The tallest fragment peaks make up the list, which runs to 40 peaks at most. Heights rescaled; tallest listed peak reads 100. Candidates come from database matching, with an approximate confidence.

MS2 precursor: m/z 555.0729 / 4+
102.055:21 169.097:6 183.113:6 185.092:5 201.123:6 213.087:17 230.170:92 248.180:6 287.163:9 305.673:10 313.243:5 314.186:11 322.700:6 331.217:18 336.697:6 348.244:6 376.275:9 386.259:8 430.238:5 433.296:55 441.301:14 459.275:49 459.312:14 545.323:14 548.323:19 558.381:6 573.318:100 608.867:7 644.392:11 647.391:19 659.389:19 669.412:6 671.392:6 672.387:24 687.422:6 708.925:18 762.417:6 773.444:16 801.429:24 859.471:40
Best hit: [TMT6plex]-TQNVEVTK[TMT6plex]PDVDGK[TMT6plex]
Confidence: very high, 99%
Mass error: +0.2 ppm | Share of listed intensity explained: 90% | Cleavages seen: 13 of 13 | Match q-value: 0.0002 | Protein match: CD2-associated protein (Cd2ap, Q9JLQ0) | Protein's organism: Mus musculus | Precursor neutral mass: 2216.262 Da | Order not shown by the fragments: none
Assigned peaks: b3 (573.318), whole tag (230.170), y2 (433.296), b2 (459.275), y6 (859.471), b4 (672.387), b5 (801.429), immonium E (102.055), y3 (548.323), y4 (647.391), y8++ (659.389), y9++ (708.925), b1 (331.217), internal PD (213.087), y10++ (773.444), internal TK[TMT6plex]-H2O (441.301), a3 (545.323), internal TK[TMT6plex] (459.312), a4 (644.392), y1 (376.275), y7++ (608.867), internal VT (201.123), y5 (762.417), internal EVTK[TMT6plex] (687.422), internal K[TMT6plex]PDV (669.412), b8-NH3++ (671.392), internal VTK[TMT6plex] (558.381), internal VT-H2O (183.113), internal PD-CO (185.092), y6++ (430.238)

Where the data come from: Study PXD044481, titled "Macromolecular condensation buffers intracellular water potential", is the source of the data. The specimen is from Mus musculus. Proteins were proteolysed with trypsin. Fragmentation by HCD; spectra measured on Q Exactive.